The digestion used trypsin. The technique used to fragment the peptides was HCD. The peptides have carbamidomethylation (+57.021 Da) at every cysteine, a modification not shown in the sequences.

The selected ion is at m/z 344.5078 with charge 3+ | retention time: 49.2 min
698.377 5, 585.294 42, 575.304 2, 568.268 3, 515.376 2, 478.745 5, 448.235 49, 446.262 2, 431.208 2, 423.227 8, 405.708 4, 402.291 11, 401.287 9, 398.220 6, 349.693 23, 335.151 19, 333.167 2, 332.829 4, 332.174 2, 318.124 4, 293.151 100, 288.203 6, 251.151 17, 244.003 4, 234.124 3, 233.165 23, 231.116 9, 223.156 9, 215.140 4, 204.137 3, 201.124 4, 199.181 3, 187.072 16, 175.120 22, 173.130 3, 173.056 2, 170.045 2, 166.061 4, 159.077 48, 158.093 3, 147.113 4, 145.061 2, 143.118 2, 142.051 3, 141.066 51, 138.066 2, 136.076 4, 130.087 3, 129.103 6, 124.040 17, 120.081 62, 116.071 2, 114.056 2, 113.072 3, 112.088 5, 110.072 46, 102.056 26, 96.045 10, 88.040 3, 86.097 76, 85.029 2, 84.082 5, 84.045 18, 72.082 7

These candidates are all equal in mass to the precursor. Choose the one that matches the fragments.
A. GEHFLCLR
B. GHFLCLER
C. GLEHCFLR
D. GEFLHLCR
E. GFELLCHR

D, i.e. GEFLHLCR.

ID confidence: 99%
Peaks accounted for: imm E-H2O = 84.045 | imm L/I = 86.097 | imm E = 102.056 | imm H = 110.072 | imm R-NH3 = 112.088 | imm F = 120.081 | y1-NH3 = 158.093 | a2 = 159.077 | y1 = 175.120 | b2 = 187.072 | int LH-CO = 223.156 | int LH = 251.151 | y4^2 = 293.151 | y2-NH3 = 318.124 | y2 = 335.151 | y5^2 = 349.693 | int FLH = 398.220 | y6^2 = 423.227 | y3-NH3 = 431.208 | y3 = 448.235 | y7-H2O^2 = 478.745 | y4-NH3 = 568.268 | y4 = 585.294 | y5 = 698.377